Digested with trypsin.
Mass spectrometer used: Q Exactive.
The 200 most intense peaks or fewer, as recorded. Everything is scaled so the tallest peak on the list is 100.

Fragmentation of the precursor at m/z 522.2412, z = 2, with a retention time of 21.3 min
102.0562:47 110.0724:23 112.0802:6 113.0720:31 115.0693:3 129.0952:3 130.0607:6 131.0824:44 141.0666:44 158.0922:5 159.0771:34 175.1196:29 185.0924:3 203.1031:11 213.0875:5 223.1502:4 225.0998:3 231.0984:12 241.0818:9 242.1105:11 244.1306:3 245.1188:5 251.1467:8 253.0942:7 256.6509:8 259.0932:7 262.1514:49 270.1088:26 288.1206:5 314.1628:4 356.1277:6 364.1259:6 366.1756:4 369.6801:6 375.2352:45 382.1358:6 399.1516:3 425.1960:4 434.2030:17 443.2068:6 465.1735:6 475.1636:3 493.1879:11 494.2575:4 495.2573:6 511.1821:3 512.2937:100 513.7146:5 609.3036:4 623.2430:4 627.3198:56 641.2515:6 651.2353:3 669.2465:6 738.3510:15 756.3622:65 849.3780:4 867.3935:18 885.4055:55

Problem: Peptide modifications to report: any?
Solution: No, none.

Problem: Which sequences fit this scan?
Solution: GTEEDHLSR (confidence 99%)

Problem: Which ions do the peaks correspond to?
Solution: y1 = 175.1196; y2 = 262.1514; y3 = 375.2352; y4 = 512.2937; y4++ = 256.6509; y5 = 627.3198; y5++ = 314.1628; y6 = 756.3622; y7 = 885.4055; y7++ = 443.2068; b2 = 159.0771; b3 = 288.1206; b6 = 669.2465; y1-NH3 = 158.0922; y5-H2O = 609.3036; y6-H2O = 738.3510; y6-H2O++ = 369.6801; y7-H2O = 867.3935; y7-H2O++ = 434.2030; b2-H2O = 141.0666; b3-H2O = 270.1088; b4-H2O = 399.1516; b6-H2O = 651.2353; a2 = 131.0824; a6 = 641.2515; int. TE-CO = 203.1031; int. TE-H2O = 213.0875; int. DH-CO = 225.0998; int. TE = 231.0984; int. EE-H2O = 241.0818; int. DH = 253.0942; int. EE = 259.0932; int. EDH-H2O = 364.1259; int. DHL = 366.1756; int. EDH = 382.1358; int. TEED = 475.1636; int. EEDH = 511.1821; imm(E) = 102.0562; imm(H) = 110.0724